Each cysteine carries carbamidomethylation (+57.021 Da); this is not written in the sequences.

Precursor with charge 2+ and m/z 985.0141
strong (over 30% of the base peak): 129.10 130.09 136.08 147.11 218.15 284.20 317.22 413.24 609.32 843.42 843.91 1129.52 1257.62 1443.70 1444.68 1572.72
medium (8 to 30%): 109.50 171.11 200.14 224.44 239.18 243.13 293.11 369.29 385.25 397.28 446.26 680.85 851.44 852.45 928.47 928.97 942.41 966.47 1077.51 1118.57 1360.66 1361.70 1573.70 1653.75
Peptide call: IGILEGEKYDLEYEVAK
Certainty: secure, 99%
PTMs: none
Matched intensity: 77%
Bonds covered: 14 of 16
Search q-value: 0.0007
Protein match: Troponin I (ANN_01901, A0ABQ8TUT6)
Organism: Periplaneta americana
Precursor neutral mass: 1968.014 Da
Order not fixed by the main ion series: G6-E7, L11-E12
Fragment matches:
129.10 → y1-H2O
130.09 → y1-NH3
136.08 → immonium Y
147.11 → y1
171.11 → b2
200.14 → y2-H2O
218.15 → y2
243.13 → int LE
284.20 → b3
293.11 → int EY
317.22 → y3
369.29 → a4
397.28 → b4
413.24 → int GILE
446.26 → y4
609.32 → y5
680.85 → b12++
843.42 → y14++
851.44 → y7
928.47 → y16++
966.47 → y8
1118.57 → b10
1129.52 → y9
1257.62 → y10
1443.70 → y12
1572.72 → y13

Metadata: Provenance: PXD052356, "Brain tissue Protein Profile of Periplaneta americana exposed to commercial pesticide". Sample origin: Periplaneta americana. Conditions of this sample: material: brain tissue; treatment: commercial pesticide (Laxman Rekha). The proteins had been digested by trypsin. Fragmentation by HCD; spectra measured on Q Exactive.